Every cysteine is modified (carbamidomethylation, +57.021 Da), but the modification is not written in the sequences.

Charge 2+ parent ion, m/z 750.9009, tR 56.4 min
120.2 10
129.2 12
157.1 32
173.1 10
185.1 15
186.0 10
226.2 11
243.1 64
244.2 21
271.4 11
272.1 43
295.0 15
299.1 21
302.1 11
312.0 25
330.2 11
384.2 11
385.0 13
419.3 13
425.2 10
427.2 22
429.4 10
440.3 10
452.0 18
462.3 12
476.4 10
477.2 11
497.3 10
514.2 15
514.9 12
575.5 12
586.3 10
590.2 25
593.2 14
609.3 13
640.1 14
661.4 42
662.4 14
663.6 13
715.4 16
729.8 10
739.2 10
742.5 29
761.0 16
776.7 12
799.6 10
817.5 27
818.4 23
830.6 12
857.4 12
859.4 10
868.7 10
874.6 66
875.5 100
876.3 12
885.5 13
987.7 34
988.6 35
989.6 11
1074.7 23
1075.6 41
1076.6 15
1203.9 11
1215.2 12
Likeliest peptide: AINQSLGGVANGFPR
Assignment confidence: 99%
Explained intensity: 39%
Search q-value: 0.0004
Protein match: Formate--tetrahydrofolate ligase (fhs, A9VZT0)
Location: 176-190
Protein's organism: Methylorubrum extorquens
Neutral mass: 1499.787 Da
Ions assigned: {"imm F": 120.2, "a2": 157.1, "b2": 185.1, "a3": 271.4, "y2": 272.1, "b3": 299.1, "y3": 419.3, "b4": 427.2, "y4": 476.4, "b5-NH3": 497.3, "b5": 514.2, "y5": 590.2, "b6-H2O": 609.3, "y6": 661.4, "y6 M+1": 662.4, "y14++": 715.4, "y8": 817.5, "y9-NH3": 857.4, "y9": 874.6, "y10": 987.7, "y11": 1074.7}

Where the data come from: Organism of origin: Methylorubrum extorquens PA1. Sample details: strain: PA1; material: bacterial cells. The proteins underwent trypsin digestion. Instrument used: Orbitrap Fusion. Fragmentation used: HCD. Fragment tolerance: 0.5 m/z.